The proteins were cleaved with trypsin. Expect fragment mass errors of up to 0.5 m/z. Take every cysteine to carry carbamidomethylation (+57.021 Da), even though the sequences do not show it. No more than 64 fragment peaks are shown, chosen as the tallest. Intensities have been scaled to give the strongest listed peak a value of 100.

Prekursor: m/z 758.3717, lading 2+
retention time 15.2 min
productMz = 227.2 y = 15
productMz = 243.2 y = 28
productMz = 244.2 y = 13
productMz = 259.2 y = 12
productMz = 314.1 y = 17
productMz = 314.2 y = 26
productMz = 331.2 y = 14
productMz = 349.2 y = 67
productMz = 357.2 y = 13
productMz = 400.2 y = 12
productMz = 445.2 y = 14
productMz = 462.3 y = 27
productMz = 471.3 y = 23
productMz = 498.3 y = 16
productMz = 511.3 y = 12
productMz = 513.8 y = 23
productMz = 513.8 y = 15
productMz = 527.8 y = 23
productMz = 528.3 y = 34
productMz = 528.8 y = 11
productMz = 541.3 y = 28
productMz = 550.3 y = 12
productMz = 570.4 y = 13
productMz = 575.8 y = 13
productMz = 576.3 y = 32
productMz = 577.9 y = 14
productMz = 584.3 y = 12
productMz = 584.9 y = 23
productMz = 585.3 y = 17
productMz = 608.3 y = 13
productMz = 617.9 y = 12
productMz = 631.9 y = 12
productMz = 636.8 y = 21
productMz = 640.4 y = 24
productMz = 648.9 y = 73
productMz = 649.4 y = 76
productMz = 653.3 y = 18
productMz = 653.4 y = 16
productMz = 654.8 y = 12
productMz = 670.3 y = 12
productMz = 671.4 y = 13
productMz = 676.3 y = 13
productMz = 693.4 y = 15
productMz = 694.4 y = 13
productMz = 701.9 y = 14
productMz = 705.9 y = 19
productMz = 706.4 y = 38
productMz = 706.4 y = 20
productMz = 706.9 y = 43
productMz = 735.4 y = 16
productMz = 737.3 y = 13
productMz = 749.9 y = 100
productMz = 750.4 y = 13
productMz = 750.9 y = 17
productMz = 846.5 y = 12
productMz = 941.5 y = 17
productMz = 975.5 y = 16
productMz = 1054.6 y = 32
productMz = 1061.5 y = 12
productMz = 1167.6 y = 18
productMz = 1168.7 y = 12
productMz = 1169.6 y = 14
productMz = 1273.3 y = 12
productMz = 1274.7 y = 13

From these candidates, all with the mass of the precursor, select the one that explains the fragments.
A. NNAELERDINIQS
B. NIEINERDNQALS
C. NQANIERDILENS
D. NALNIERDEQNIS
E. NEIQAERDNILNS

C, peptide NQANIERDILENS.

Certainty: 99%
What each peak is: y3 349.2, y4 462.3, y7 846.5, y8 975.5, b2 243.2, b3 314.2, b5 541.3, b6 670.3, b8 941.5, b9 1054.6, b10 1167.6, b11²⁺ 648.9, y3-H2O 331.2, y4-NH3 445.2, b6-NH3 653.3, a4 400.2, b10 isotope 1168.7